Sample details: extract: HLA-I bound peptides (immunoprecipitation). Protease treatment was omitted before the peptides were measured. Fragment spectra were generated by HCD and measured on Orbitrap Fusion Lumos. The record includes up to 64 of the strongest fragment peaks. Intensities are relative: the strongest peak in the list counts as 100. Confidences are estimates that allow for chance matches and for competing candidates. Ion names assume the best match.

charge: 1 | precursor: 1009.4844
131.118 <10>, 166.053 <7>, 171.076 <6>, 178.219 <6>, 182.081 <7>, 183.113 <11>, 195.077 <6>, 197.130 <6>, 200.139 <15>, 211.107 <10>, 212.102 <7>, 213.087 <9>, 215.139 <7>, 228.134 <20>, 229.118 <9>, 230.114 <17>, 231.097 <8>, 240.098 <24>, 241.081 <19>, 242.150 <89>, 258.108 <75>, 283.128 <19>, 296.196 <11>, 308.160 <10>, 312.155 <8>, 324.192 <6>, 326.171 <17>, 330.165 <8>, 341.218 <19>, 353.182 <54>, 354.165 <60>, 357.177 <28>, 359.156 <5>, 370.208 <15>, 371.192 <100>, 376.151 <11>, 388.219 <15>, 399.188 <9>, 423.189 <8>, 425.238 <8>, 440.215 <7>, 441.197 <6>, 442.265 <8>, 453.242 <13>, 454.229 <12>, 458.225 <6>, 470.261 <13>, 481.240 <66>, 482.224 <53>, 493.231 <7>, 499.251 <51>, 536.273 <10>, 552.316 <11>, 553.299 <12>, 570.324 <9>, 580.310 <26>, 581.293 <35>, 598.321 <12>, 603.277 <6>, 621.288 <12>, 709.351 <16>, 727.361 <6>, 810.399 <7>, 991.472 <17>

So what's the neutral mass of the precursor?
Neutral mass: 1008.477 Da; formula: (m/z − 1.00728) × 1.

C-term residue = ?
Tyrosine, i.e. Y.

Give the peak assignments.
182.081 [y1]; 283.128 [y2]; 258.108 [b2]; 371.192 [b3]; 499.251 [b4]; 598.321 [b5]; 727.361 [b6]; 493.231 [y4-H2O]; 621.288 [y5-H2O]; 481.240 [b4-H2O]; 482.224 [b4-NH3]; 580.310 [b5-H2O]; 581.293 [b5-NH3]; 709.351 [b6-H2O]; 810.399 [b7-H2O]; 230.114 [a2]; 570.324 [a5]; 991.472 [prec-H2O]; 200.139 [int QV-CO]; 211.107 [int VE-H2O]; 213.087 [int ET-H2O]; 228.134 [int QV]; 229.118 [int VE]; 231.097 [int ET]; 242.150 [int LQ]; 312.155 [int VET-H2O]; 330.165 [int VET]; 341.218 [int LQV]; 357.177 [int QVE]; 458.225 [int QVET]; 470.261 [int ELQV]

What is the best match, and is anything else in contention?
#1 QELQVETY (very strong)

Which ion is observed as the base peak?
m/z: 371.192 | Ion: b3 | Description: the first 3 residues (QEL), charge 1+